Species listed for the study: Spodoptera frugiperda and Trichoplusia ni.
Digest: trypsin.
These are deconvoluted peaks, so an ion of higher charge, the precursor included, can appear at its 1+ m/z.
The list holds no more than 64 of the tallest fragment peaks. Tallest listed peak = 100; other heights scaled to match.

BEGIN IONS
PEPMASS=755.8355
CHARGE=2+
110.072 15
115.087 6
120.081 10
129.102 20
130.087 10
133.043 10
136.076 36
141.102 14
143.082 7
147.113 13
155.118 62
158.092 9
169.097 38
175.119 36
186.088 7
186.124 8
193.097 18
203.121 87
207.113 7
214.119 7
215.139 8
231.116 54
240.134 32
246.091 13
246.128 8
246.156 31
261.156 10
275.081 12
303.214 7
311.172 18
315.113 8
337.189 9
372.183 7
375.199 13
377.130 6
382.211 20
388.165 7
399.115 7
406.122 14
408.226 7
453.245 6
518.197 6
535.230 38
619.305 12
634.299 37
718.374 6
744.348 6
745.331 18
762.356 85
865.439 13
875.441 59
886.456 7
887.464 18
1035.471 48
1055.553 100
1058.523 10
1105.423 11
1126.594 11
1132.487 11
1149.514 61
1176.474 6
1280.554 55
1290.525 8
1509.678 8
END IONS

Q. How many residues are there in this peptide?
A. Length: 12 residues.

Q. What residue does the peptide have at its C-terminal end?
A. Arginine, written R.

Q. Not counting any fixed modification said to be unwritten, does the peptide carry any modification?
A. Yes, the peptide carries carbamidomethylation on C5 and carbamidomethylation on C9.

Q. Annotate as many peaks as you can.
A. 203.121 = a2 | 762.356 = y6 | 1149.514 = y9 | 875.441 = y7 | 1280.554 = y10 | 231.116 = b2 | 1035.471 = y8 | 535.230 = y4 | 634.299 = y5 | 175.119 = y1 | 246.156 = y2 | 745.331 = y6-NH3 | 406.122 = int(MNC(cam)) | 375.199 = y3 | 246.091 = int(MN) | 275.081 = int(NC(cam)) | 1132.487 = y9-NH3 | 133.043 = immonium C(cam) | 158.092 = y1-NH3 | 388.165 = int(NC(cam)I) | 744.348 = y6-H2O | 377.130 = int(MMN)

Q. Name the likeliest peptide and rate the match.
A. VMMNC(cam)IQVC(cam)EAR - 99%